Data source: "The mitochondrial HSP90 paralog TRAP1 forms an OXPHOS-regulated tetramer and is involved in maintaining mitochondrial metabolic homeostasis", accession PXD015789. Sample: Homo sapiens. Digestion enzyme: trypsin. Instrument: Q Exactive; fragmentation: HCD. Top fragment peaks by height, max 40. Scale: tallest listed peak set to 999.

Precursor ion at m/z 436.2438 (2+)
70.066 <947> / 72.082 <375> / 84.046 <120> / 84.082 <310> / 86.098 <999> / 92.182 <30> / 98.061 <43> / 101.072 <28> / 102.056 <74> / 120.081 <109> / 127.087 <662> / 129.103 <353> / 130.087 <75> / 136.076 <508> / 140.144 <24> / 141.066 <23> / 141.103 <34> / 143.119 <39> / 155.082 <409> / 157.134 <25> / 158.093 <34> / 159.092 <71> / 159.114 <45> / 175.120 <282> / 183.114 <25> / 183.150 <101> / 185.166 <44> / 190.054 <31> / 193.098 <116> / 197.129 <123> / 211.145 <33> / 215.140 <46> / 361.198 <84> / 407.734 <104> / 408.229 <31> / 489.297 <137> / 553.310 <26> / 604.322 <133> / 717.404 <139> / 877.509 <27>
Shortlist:
1. GPLDKWR (0.99)
Elemental formula: C40H62N12O10; Calculated monoisotopic mass: 870.4712 Da; Precursor mass error: +2.1 ppm; Matched intensity: 65%
Labelled peaks: 70.066 [imm(P)]; 84.082 [imm(K-NH3)]; 86.098 [imm(L/I)]; 127.087 [a2]; 155.082 [b2]; 158.093 [y1-NH3]; 159.092 [imm(W)]; 175.120 [y1]; 183.150 [int(PL-CO)]; 211.145 [int(PL)]; 361.198 [y2]; 407.734 [y6^2]; 489.297 [y3]; 604.322 [y4]; 717.404 [y5]